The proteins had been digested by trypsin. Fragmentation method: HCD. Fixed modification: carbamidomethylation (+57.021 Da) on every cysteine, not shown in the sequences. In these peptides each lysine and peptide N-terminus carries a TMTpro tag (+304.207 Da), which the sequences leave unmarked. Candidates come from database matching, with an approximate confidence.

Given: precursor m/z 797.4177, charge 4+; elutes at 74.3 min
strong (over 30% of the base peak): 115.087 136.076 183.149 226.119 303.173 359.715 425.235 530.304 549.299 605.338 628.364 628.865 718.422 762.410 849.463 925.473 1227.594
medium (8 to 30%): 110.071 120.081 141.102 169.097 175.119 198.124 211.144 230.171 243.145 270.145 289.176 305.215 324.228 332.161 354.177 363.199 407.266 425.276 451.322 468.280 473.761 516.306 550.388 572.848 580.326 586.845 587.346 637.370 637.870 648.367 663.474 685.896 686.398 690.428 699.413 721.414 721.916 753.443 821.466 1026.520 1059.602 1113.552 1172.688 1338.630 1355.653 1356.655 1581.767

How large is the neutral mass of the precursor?
3185.642 Da, which is the difference m/z − 1.00728 multiplied by 4.

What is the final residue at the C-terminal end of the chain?
That is arginine (R).

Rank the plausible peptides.
1) YHLMPIITPAYPQQNSTYNVSTSTR | high, 90%

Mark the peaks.
175.12 (y1+); 363.20 (y3+); 468.28 (b1+); 605.34 (b2+); 303.17 (b2++); 718.42 (b3+); 359.72 (b3++); 849.46 (b4+); 425.24 (b4++); 473.76 (b5++); 1059.60 (b6+); 530.30 (b6++); 1172.69 (b7+); 586.85 (b7++); 637.37 (b8++); 685.90 (b9++); 721.41 (b10++); 628.36 (b8-H2O++); 690.43 (a3+); 821.47 (a4+); 141.10 (PA-CO internal); 169.10 (PA internal); 183.15 (PI-CO internal); 198.12 (PQ-CO internal); 211.14 (PI internal); 226.12 (PQ internal); 270.15 (TPA internal); 324.23 (PII internal); 332.16 (PAY internal); 354.18 (PQQ internal); 425.28 (PIIT internal); 110.07 (imm(H)); 136.08 (imm(Y)); 305.22 (cleaved tag); 587.35 (b7++ M+1); 628.87 (b8-H2O++ M+1); 637.87 (b8++ M+1); 686.40 (b9++ M+1); 721.92 (b10++ M+1)

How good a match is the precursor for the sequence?
From the calculated m/z, 797.4108, an error of +8.7 ppm follows.

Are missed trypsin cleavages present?
Missed cleavages: none.

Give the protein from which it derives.
Poly(A) polymerase gamma (PAPOLG, Q9BWT3), residues 309 to 333.